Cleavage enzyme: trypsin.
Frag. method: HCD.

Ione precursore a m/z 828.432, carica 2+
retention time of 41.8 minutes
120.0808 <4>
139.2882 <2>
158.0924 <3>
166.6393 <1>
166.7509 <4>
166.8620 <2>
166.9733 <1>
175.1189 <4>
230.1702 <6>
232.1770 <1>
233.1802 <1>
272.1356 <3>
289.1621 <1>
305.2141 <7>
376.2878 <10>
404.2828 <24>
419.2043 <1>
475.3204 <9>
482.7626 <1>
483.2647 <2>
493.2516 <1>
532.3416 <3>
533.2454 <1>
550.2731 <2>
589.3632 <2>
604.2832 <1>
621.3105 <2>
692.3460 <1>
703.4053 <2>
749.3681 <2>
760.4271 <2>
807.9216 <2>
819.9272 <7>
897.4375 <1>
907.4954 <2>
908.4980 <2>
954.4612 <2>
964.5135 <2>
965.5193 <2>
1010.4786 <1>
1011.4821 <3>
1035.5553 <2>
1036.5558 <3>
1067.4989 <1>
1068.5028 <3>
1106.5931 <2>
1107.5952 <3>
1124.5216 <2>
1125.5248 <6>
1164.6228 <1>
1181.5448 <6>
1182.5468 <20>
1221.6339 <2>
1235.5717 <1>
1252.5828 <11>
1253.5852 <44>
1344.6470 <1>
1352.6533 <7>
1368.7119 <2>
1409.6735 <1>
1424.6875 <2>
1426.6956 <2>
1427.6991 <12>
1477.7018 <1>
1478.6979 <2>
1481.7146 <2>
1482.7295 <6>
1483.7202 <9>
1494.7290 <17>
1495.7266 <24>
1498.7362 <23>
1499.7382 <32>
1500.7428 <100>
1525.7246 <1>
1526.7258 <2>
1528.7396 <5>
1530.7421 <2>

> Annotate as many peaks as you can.
Imm-F = 120.0808, y1-NH3 = 158.0924, y1 = 175.1189, y3-NH3 = 272.1356, y3 = 289.1621, intact tag = 305.2141, a1 = 376.2878, b1 = 404.2828, y4-NH3 = 419.2043, b2 = 475.3204, y5 = 493.2516, b3 = 532.3416, y6-NH3 = 533.2454, y6 = 550.2731, b4 = 589.3632, y7-NH3 = 604.2832, y7 = 621.3105, y8 = 692.3460, b6 = 703.4053, y9 = 749.3681, b7 = 760.4271, b8 = 907.4954, b8 isotope = 908.4980, b9 = 964.5135, y12 = 1010.4786, b10 = 1035.5553, y13 = 1067.4989, b11 = 1106.5931, y14 = 1124.5216, y15 = 1181.5448, y16 = 1252.5828

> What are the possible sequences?
(+304.21)-VAGGGGGFGAAGGFGGR [0.99]

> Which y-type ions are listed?
y1, y3, y5, y6, y7, y8, y9, y12, y13, y14, y15 and y16.

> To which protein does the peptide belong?
Keratin, type II cytoskeletal 2 epidermal (KRT2, P35908, Homo sapiens), residues 76 to 92.

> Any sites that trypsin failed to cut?
Zero.